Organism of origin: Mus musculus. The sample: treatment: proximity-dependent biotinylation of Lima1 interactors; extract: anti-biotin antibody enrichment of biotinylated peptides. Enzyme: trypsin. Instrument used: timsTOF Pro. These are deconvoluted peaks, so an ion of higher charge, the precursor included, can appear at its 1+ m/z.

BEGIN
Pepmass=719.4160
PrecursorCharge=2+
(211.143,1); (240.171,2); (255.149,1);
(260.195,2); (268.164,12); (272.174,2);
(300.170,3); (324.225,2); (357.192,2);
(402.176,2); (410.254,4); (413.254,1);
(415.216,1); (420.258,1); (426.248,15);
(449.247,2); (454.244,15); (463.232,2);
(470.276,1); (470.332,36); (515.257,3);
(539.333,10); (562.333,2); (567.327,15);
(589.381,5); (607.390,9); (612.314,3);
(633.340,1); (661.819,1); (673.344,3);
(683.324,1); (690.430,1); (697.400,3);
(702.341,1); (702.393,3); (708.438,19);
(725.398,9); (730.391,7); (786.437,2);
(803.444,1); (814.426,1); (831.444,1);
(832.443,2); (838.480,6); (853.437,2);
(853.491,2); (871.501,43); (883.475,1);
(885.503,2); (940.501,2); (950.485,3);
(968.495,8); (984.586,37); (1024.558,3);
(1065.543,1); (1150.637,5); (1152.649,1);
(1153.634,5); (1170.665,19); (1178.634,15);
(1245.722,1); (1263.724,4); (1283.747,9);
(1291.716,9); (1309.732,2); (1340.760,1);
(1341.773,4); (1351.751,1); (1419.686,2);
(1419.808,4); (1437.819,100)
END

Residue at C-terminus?
Lysine (K).

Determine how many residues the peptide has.
The peptide has 12 residues.

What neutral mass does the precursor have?
1436.817 Da, calculated as (m/z − 1.00728) × 2.

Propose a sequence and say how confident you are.
PGLWLYTHPLIK
Assignment confidence: high
Runners-up: none

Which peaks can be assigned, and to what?
211.143 internal PL | 240.171 a3 | 260.195 y2 | 268.164 b3 | 272.174 internal LW-CO | 300.170 internal LW | 324.225 internal PLI | 357.192 internal GLW | 402.176 internal YTH | 413.254 internal LWL | 426.248 a4 | 449.247 internal THPL | 454.244 b4 | 463.232 internal WLY | 470.276 internal GLWL | 470.332 y4 | 515.257 internal LYTH | 539.333 a5 | 567.327 b5 | 607.390 y5 | 690.430 y6-H2O | 702.393 a6 | 708.438 y6 | 730.391 b6 | 803.444 a7 | 831.444 b7 | 853.491 y7-H2O | 871.501 y7 | 940.501 a8 | 950.485 b8-H2O | 968.495 b8 | 984.586 y8 | 1065.543 b9 | 1150.637 a10 | 1152.649 y9-H2O | 1153.634 y9-NH3 | 1170.665 y9 | 1178.634 b10 | 1263.724 a11 | 1283.747 y10 | 1291.716 b11 | 1340.760 y11 | 1437.819 precursor

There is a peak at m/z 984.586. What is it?
The peak at m/z 984.586 is y8: the last 8 residues (LYTHPLIK), charge 1+.